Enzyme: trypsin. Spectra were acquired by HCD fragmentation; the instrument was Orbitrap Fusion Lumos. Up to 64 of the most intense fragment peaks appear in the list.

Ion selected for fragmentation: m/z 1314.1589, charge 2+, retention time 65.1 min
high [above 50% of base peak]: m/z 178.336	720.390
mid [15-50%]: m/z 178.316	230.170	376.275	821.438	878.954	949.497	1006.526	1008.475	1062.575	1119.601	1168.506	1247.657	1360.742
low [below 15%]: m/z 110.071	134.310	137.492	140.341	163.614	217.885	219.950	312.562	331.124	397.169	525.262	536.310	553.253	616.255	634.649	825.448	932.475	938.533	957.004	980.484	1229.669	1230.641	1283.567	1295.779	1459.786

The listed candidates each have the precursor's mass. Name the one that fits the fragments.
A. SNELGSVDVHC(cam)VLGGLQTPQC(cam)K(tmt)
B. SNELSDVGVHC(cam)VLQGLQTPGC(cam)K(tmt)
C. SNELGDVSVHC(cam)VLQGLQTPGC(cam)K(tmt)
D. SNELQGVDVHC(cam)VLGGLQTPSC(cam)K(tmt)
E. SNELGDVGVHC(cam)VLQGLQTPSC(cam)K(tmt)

Answer: E
Matched b and y ions by option: 3 for A, 3 for B, 6 for C, 8 for D and 16 for E.

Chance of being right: 99%
Peak assignments:
* 720.390 = y4
* 1119.601 = y8
* 821.438 = y5
* 1247.657 = y9
* 376.275 = y1
* 949.497 = y6
* 1360.742 = y10
* 1008.475 = b10
* 878.954 = y13^2
* 230.170 = whole tag
* 1168.506 = b11
* 1062.575 = y7
* 1006.526 = y16^2
* 331.124 = b3
* 536.310 = y2
* 980.484 = a10
* 1230.641 = y9-NH3
* 932.475 = y6-NH3
* 957.004 = y15^2
* 110.071 = imm(H)
* 616.255 = b6